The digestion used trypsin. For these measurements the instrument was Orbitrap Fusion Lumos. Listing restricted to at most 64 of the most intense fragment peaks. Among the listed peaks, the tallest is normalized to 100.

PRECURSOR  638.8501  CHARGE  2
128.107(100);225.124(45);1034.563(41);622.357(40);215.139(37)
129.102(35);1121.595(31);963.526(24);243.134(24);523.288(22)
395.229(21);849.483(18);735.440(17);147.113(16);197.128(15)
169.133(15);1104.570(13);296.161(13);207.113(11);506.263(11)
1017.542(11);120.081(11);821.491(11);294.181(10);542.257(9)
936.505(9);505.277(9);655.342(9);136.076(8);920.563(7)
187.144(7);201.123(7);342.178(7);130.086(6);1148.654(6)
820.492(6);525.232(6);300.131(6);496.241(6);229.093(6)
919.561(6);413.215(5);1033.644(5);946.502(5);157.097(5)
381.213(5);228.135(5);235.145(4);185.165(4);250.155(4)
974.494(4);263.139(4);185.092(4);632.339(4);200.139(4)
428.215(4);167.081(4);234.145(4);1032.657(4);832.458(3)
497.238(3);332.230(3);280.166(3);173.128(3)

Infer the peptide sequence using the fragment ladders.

The neutral mass of the precursor (m/z 638.8501, 2+) is 1275.686 Da.

Here is the y series, read from the C-terminus and starting from water plus a proton (19.018):
y1 147.113: +128.095 = K
y2 294.181: +147.068 = F
y3 395.229: +101.048 = T
y4 523.288: +128.059 = Q
y5 622.357: +99.069 = V
y6 735.440: +113.083 = L/I
y7 849.483: +114.043 = N
y8 963.526: +114.043 = N
y9 1034.563: +71.037 = A
y10 1121.595: +87.032 = S
Step from the final y ion to the whole peptide (MH+): 155.10 = L/I with the terminal +42.01

b series read N-terminus first; origin at a proton (1.007):
b2 243.134: +242.127 = possibly E + L/I, or K + N
b4 428.215: +185.081 = possibly A + N, or G + Q
b5 542.257: +114.042 = N
b6 655.342: +113.085 = L/I

The matching sequence is [Acetyl]-ISANNIVQTFK, which has a calculated mass of 1275.682 Da. Telling L from I takes more than these masses.

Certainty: high
Annotated peaks: 147.113 -> y(1), 294.181 -> y(2), 395.229 -> y(3), 523.288 -> y(4), 622.357 -> y(5), 735.440 -> y(6), 849.483 -> y(7), 963.526 -> y(8), 1034.563 -> y(9), 1121.595 -> y(10), 243.134 -> b(2), 428.215 -> b(4), 542.257 -> b(5), 655.342 -> b(6), 129.102 -> y(1)-18, 130.086 -> y(1)-17, 505.277 -> y(4)-18, 506.263 -> y(4)-17, 832.458 -> y(7)-17, 946.502 -> y(8)-17, 1017.542 -> y(9)-17, 1104.570 -> y(10)-17, 225.124 -> b(2)-18, 296.161 -> b(3)-18, 525.232 -> b(5)-17, 128.107 -> a(1), 215.139 -> a(2), 200.139 -> int NI-28, 228.135 -> int NI, 229.093 -> int NN, 300.131 -> int ANN, 342.178 -> int NNI, 413.215 -> int ANNI, 120.081 -> Imm-F